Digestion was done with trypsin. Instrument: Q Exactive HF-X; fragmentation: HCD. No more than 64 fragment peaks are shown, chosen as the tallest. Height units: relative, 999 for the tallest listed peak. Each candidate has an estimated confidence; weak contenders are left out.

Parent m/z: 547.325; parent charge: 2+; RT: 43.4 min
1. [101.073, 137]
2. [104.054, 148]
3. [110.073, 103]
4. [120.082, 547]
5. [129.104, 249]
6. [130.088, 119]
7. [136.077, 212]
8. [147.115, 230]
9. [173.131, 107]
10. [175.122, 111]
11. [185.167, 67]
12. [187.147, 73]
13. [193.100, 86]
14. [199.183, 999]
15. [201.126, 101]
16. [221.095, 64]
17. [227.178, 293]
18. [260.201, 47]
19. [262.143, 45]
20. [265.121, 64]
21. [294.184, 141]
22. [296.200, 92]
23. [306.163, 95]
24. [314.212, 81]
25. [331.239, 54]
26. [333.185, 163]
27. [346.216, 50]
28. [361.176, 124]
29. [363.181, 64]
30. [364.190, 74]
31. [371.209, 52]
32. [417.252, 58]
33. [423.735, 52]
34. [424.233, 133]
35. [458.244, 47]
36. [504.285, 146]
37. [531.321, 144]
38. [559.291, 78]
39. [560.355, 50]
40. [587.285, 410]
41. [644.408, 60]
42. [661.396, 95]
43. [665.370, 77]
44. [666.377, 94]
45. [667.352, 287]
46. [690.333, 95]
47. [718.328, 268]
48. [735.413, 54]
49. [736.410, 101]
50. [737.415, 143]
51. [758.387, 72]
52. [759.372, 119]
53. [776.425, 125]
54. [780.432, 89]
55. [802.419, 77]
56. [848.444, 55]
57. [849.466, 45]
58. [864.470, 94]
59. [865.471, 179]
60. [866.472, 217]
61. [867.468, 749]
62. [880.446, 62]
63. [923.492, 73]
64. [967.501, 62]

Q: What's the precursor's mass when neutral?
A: Using (m/z − 1.00728) × 2, the mass is 1092.635 Da.

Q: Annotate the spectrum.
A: 147.12 y1; 346.22 y3; 417.25 y4; 504.29 y5; 667.35 y6; 780.43 y7; 867.47 y8; 227.18 b2; 314.21 b3; 129.10 y1-H2O; 130.09 y1-NH3; 201.13 y2-NH3; 849.47 y8-H2O; 296.20 b3-H2O; 199.18 a2; 364.19 internal SLY; 101.07 immonium Q; 136.08 immonium Y

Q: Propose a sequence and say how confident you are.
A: LISLYSAQAK
Reliability: confident, 99%

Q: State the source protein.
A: HTH marR-type domain-containing protein (C122C_0712, A0ABM9V4U6, Leuconostoc gasicomitatum), residues 13 to 22 (shared; other genes: 1).